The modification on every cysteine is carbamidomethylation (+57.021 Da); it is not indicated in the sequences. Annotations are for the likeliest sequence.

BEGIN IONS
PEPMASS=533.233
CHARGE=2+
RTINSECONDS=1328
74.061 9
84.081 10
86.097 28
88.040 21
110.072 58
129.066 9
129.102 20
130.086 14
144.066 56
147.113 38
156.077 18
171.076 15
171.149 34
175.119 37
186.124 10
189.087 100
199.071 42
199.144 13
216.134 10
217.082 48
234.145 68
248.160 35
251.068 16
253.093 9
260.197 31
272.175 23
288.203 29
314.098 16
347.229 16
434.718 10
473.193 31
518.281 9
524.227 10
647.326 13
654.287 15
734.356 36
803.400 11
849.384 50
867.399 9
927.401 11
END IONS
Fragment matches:
m/z 74.061: immonium T
m/z 84.081: immonium K-NH3
m/z 86.097: immonium L/I
m/z 88.040: a1
m/z 129.102: y1-H2O
m/z 130.086: y1-NH3
m/z 147.113: y1
m/z 189.087: a2
m/z 199.071: b2-H2O
m/z 217.082: b2
m/z 260.197: y2
m/z 314.098: b3-H2O
m/z 518.281: y4
m/z 524.227: p-H2O²⁺
m/z 647.326: y5
m/z 734.356: y6
m/z 849.384: y7
Possible sequences:
1. DTDSEEEIK | 99%
Theoretical neutral mass: 1064.4510 Da
Explained intensity: 48%
Backbone bonds with an ion: 6 of 8
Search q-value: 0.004
Precursor neutral mass: 1064.451 Da
Order not shown by the fragments: D1-T2

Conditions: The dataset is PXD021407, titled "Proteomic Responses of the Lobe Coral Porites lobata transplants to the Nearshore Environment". Sample organism: Porites lobata. Recorded for this sample: material: coral fragment; extract: host S9 post-mitochondrial protein fraction, tryptic digest. Proteins were proteolysed with trypsin. Data were collected with HCD fragmentation on Q Exactive.